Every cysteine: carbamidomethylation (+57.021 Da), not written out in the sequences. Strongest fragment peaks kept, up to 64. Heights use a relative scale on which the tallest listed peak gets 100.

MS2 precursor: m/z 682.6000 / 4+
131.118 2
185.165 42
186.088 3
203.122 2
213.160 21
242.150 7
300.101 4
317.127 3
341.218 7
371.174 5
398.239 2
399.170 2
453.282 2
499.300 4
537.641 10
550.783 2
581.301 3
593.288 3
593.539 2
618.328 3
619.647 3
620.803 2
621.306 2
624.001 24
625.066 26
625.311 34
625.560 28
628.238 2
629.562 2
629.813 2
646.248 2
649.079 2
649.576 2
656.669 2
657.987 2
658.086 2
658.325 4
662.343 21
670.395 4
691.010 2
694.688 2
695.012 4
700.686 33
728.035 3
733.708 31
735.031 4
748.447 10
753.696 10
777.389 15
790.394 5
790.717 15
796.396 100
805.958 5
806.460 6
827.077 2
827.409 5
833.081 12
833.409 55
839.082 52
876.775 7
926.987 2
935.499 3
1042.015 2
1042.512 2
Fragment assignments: a_2 = 185.165, internal QG = 186.088, b_2 = 213.160, internal LQ = 242.150, internal QGM = 317.127, b_3 = 341.218, b_4 = 398.239, y_14 3+ = 499.300, y_15 3+ = 537.641, y_18 3+ = 624.001, y_24 4+ = 629.562, y_24 4+ 13C = 629.813, y_19 3+ = 662.343, y_13 2+ = 670.395, y_20 3+ = 700.686, y_21 3+ = 733.708, y_14 2+ = 748.447, y_22 3+ = 777.389, y_23 3+ = 796.396, y_15 2+ = 805.958, y_15 2+ 13C = 806.460, b_24 3+ = 827.409, y_24 3+ = 839.082, y_25 3+ = 876.775, y_18-NH3 2+ = 926.987, y_18 2+ = 935.499, y_20-NH3 2+ = 1042.015, y_20-NH3 2+ 13C = 1042.512
Proposed peptide: VLQGMVDDGSDDRPAGTRSVRAPVTK
Reliability: high, 90%
Chemical formula: C112H191N37O40S; Calculated mass: 2726.3770 Da; Share of listed intensity explained: 63%; Backbone bonds with an ion: 12 of 25; Protein: PDZ and LIM domain protein 3 (PDLIM3, Q53GG5); Position in protein: 255-280; Taxon: Homo sapiens; Neutral mass: 2726.371 Da

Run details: Species sampled: Homo sapiens. The digest was prepared with trypsin. Fragmentation by HCD.